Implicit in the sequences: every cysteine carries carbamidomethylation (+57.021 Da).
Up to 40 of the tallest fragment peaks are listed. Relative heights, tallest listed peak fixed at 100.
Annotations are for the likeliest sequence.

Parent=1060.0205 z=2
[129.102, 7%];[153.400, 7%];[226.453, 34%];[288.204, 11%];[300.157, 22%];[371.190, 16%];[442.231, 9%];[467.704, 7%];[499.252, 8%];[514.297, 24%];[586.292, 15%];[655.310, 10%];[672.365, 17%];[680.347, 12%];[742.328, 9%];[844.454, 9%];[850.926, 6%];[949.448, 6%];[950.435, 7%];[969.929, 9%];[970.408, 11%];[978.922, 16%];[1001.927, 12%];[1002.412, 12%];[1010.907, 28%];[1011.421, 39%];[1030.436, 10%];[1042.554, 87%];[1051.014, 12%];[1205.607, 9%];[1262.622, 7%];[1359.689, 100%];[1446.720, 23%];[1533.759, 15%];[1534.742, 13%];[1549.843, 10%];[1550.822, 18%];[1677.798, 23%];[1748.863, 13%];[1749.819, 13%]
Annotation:
m/z 288.20: y2+ +LR
m/z 514.30: y4+ +PE
m/z 672.37: y6+ +GT
m/z 844.45: y8+ +TA
m/z 1042.55: y10+ +PT
m/z 1205.61: y11+ +Y
m/z 1262.62: y12+ +G
m/z 1359.69: y13+ +P
m/z 680.35: y13++
m/z 1446.72: y14+ +S
m/z 1533.76: y15+ +S
m/z 1677.80: y17+ +GS
m/z 1748.86: y18+ +A
m/z 300.16: b3+ +DAL
m/z 371.19: b4+ +A
m/z 442.23: b5+ +A
m/z 499.25: b6+ +G
m/z 586.29: b7+ +S
m/z 655.31: b8-H2O+
m/z 742.33: b9-H2O+
m/z 1051.01: precursor-H2O++
Leading candidate: DALAAGSSSPGYPTTAGTPELR
Certainty: 99%
Modified residues: none
Calculated monoisotopic mass: 2118.0229 Da
Intensity explained: 63%
Backbone bonds with an ion: 14 of 21
Measured neutral mass: 2118.026 Da

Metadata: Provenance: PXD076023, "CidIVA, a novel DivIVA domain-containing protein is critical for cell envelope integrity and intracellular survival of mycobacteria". Conditions of this sample: organism: Mycobacterium smegmatis; material: cell lysate immunoprecipitate; treatment: anti-FLAG pull-down; time: 12 h growth. The proteins underwent trypsin digestion. Fragmentation: HCD; instrument: orbitrap.